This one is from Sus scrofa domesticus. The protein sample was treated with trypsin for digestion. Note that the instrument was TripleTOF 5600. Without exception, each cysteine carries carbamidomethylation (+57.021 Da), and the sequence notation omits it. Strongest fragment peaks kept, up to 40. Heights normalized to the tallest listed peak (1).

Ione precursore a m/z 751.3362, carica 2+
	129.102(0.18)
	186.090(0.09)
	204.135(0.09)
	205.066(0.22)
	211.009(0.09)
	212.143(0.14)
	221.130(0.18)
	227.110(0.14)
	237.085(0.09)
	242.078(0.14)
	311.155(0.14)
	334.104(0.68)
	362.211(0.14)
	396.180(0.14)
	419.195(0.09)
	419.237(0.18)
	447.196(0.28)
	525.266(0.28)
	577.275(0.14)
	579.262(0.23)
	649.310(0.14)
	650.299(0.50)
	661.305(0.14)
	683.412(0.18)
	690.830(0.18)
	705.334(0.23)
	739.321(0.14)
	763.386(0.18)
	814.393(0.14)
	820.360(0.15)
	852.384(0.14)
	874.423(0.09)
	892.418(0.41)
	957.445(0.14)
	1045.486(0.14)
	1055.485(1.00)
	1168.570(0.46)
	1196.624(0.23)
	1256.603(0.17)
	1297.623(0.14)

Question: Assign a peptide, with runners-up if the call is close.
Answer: M(ox)GEIYEIACTNGK (confidence 0.99)

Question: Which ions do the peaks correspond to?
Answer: y2 at 204.135, y5 at 579.262, y6 at 650.299, y7 at 763.386, y8 at 892.418, y9 at 1055.485, y10 at 1168.570, y11 at 1297.623, y11 2+ at 649.310, b2 at 205.066, b3 at 334.104, b4 at 447.196, b7 at 852.384, y1-H2O at 129.102, y8-H2O at 874.423, a4 at 419.195

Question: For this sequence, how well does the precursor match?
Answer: We calculate m/z 751.3367, so the error is -0.7 ppm.

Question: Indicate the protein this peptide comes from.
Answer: Beta-defensin (DEFB128, A0A287BN95), residues 38 to 50.